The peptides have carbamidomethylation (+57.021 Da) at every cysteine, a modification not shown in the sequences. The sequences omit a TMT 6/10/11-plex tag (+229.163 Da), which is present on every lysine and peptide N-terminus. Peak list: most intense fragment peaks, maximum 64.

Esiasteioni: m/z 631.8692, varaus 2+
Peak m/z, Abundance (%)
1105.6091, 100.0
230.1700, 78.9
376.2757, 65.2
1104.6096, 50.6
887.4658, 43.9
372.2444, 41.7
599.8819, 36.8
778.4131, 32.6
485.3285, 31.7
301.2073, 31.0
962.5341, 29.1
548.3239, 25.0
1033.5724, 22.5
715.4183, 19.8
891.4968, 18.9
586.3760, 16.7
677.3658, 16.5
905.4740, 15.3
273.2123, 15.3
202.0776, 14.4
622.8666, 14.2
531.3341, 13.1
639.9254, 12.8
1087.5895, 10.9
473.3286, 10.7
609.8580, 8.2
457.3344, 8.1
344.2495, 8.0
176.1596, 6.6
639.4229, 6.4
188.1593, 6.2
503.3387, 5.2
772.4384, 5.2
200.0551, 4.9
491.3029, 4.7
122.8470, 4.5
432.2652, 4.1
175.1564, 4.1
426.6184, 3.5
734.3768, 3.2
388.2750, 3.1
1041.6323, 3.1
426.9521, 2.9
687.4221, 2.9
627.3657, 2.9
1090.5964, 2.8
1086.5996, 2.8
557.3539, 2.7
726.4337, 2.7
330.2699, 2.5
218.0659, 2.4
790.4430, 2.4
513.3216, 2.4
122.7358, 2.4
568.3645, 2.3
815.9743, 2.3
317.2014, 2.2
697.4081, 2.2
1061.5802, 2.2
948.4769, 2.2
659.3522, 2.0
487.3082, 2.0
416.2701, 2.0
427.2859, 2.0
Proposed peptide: AALTEGDK
Reliability: 0.99
Error: -3.6 ppm; Share of listed intensity explained: 57%; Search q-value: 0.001; Observed mass: 1261.724 Da; Residues whose order the peaks leave open: none
Ions assigned: 230.1700 (whole tag), 376.2757 (y1), 887.4658 (b7), 372.2444 (b2), 778.4131 (y5), 485.3285 (b3), 301.2073 (b1), 962.5341 (y7), 548.3239 (y3), 715.4183 (b5), 891.4968 (y6), 586.3760 (b4), 677.3658 (y4), 273.2123 (a1), 622.8666 (prec-H2O++), 457.3344 (a3), 344.2495 (a2), 772.4384 (b6), 491.3029 (y2), 687.4221 (a5), 568.3645 (b4-H2O), 697.4081 (b5-H2O), 659.3522 (y4-H2O)

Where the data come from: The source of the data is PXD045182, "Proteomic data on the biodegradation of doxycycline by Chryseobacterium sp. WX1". Organism(s): Chryseobacterium sp. P567. Experimental condition: strain: WX1; material: cells; time: 24 h; medium: doxycycline degradation medium. The protease here was trypsin. Data were collected with HCD fragmentation on Orbitrap Exploris 480.